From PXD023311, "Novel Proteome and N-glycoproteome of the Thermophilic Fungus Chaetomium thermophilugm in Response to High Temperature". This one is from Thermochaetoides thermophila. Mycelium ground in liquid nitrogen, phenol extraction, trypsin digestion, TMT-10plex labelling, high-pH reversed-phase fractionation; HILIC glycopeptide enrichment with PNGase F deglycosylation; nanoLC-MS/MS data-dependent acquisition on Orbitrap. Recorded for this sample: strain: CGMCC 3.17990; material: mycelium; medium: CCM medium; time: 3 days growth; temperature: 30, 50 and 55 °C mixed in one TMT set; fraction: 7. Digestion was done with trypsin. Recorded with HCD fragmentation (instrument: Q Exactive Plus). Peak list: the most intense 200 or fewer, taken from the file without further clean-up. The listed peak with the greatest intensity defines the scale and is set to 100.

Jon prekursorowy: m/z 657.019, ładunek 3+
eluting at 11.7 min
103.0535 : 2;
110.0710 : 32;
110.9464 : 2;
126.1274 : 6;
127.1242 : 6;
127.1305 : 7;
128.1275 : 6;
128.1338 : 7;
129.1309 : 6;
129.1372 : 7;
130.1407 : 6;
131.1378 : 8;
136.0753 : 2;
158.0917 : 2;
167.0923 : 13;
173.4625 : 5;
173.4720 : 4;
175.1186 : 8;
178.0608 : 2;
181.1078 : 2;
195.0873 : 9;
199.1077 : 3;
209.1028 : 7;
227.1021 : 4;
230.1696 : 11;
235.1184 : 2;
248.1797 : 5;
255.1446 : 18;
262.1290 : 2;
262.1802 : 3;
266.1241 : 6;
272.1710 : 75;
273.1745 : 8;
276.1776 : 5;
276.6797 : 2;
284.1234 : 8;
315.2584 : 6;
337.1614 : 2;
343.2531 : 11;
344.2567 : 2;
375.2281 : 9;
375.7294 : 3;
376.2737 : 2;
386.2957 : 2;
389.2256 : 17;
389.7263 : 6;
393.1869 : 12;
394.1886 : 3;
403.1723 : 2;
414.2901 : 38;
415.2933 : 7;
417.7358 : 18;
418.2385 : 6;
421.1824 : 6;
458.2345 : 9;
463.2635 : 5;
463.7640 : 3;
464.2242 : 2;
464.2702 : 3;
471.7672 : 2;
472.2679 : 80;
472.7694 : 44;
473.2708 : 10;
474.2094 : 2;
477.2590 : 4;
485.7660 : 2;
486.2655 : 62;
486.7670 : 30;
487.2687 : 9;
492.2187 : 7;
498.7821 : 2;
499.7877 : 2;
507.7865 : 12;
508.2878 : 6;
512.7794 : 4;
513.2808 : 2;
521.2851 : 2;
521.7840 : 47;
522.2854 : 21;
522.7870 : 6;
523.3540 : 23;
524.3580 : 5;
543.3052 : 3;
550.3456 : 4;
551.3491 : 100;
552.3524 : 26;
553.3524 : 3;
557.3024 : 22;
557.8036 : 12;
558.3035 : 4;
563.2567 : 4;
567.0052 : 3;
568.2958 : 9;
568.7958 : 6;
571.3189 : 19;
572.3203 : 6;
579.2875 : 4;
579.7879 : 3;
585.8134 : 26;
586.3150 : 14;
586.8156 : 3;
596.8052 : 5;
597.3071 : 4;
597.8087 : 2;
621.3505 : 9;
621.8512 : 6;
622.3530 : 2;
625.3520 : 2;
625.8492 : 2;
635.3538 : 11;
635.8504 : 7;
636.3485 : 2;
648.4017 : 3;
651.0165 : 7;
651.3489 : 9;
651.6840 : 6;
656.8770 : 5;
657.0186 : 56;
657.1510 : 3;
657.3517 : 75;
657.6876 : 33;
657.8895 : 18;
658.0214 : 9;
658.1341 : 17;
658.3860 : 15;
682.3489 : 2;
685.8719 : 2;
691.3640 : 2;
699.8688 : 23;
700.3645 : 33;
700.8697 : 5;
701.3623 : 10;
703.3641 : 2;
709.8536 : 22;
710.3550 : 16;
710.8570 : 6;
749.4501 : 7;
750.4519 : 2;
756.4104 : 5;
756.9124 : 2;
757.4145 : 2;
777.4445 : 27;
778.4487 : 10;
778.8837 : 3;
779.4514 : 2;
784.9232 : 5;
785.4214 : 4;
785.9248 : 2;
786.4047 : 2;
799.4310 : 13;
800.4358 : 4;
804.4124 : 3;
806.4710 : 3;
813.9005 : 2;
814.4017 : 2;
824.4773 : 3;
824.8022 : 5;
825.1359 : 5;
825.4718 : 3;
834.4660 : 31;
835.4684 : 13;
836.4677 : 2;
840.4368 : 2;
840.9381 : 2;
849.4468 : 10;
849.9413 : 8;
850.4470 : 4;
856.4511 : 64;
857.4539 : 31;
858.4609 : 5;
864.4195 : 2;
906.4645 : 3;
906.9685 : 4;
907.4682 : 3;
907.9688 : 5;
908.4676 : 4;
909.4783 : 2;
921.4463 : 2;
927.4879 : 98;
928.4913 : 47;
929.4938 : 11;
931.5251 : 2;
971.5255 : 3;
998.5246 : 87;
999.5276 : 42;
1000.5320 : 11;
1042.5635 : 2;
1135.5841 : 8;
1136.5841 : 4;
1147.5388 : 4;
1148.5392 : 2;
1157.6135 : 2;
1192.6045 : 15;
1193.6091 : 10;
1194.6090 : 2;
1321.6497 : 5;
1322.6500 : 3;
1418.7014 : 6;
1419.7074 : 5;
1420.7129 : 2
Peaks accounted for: 110.0710 H immonium, 126.1274 reporter ion, 127.1242 reporter ion, 127.1305 reporter ion, 128.1275 reporter ion, 128.1338 reporter ion, 129.1309 reporter ion, 129.1372 reporter ion, 130.1407 reporter ion, 131.1378 reporter ion, 158.0917 y1-NH3, 167.0923 internal GH-CO, 175.1186 y1, 181.1078 internal AH-CO, 195.0873 internal GH, 199.1077 internal PE-CO, 209.1028 internal AH, 227.1021 internal PE, 230.1696 whole tag, 235.1184 internal HP, 255.1446 y2-NH3, 266.1241 internal GHA, 272.1710 y2, 273.1745 y2 iso1, 276.1776 b3²⁺, 276.6797 b3²⁺ iso1, 284.1234 internal PEG, 315.2584 a1, 337.1614 internal GHAA, 343.2531 b1, 344.2567 b1 iso1, 386.2957 a2, 389.2256 b5²⁺, 389.7263 b5²⁺ iso1, 414.2901 b2, 415.2933 b2 iso1, 417.7358 b6²⁺, 418.2385 b6²⁺ iso1, 421.1824 internal HPEG, 458.2345 y4, 477.2590 b7-H2O²⁺, 486.2655 b7²⁺, 486.7670 b7²⁺ iso1, 487.2687 b7²⁺ iso2, 492.2187 internal PEGHA, 512.7794 b8-H2O²⁺, 513.2808 b8-H2O²⁺ iso1, 521.7840 b8²⁺, 522.2854 b8²⁺ iso1, 522.7870 b8²⁺ iso2, 523.3540 a3, 524.3580 a3 iso1, 551.3491 b3, 552.3524 b3 iso1, 553.3524 b3 iso2, 557.3024 b9²⁺, 557.8036 b9²⁺ iso1, 558.3035 b9²⁺ iso2, 563.2567 internal PEGHAA, 568.2958 y11²⁺, 568.7958 y11²⁺ iso1, 571.3189 y5, 572.3203 y5 iso1, 585.8134 b10²⁺, 586.3150 b10²⁺ iso1, 586.8156 b10²⁺ iso2, 596.8052 y12²⁺, 597.3071 y12²⁺ iso1, 597.8087 y12²⁺ iso2, 635.3538 b11²⁺, 635.8504 b11²⁺ iso1, 636.3485 b11²⁺ iso2, 648.4017 b4, 651.0165 p-H2O³⁺, 651.3489 p-NH3³⁺, 651.6840 p-NH3³⁺ iso1, 657.0186 p³⁺, 657.3517 p³⁺ iso1, 657.6876 p³⁺ iso2, 658.0214 p³⁺ iso3, 682.3489 y6-H2O, 699.8688 b12²⁺, 700.3645 y6, 701.3623 y6 iso1, 709.8536 y14²⁺, 710.3550 y14²⁺ iso1, 710.8570 y14²⁺ iso2, 749.4501 a5, 750.4519 a5 iso1, 756.4104 b13²⁺, 756.9124 b13²⁺ iso1, 757.4145 b13²⁺ iso2, 777.4445 b5, 778.4487 b5 iso1, 779.4514 b5 iso2, 784.9232 b14²⁺, 785.4214 b14²⁺ iso1, 785.9248 b14²⁺ iso2, 799.4310 y7, 800.4358 y7 iso1, 806.4710 a6, 813.9005 y16²⁺, 814.4017 y16²⁺ iso1, 834.4660 b6, 835.4684 b6 iso1, 836.4677 b6 iso2, 840.4368 b15-H2O²⁺, 840.9381 b15-H2O²⁺ iso1, 849.4468 b15²⁺, 849.9413 b15²⁺ iso1, 850.4470 b15²⁺ iso2, 856.4511 y8, 857.4539 y8 iso1, 858.4609 y8 iso2, 927.4879 y9, 928.4913 y9 iso1, 929.4938 y9 iso2, 971.5255 b7, 998.5246 y10, 999.5276 y10 iso1, 1000.5320 y10 iso2, 1042.5635 b8, 1135.5841 y11, 1136.5841 y11 iso1, 1192.6045 y12, 1193.6091 y12 iso1, 1194.6090 y12 iso2, 1321.6497 y13, 1322.6500 y13 iso1, 1418.7014 y14, 1419.7074 y14 iso1, 1420.7129 y14 iso2
Peptide call: [TMT6plex]-IAHPEGHAAGVELGEPR, probability 99%
Chemical formula: C83[13C]4H138N25[15N]O26 | Backbone bonds with an ion: 16 of 16 | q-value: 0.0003 | Protein match: Putative woronin body protein (CTHT_0014000, G0S1L2) | Location: 352-368 | Taxon: Chaetomium thermophilum | Measured neutral mass: 1968.035 Da | Order not fixed by the main ion series: none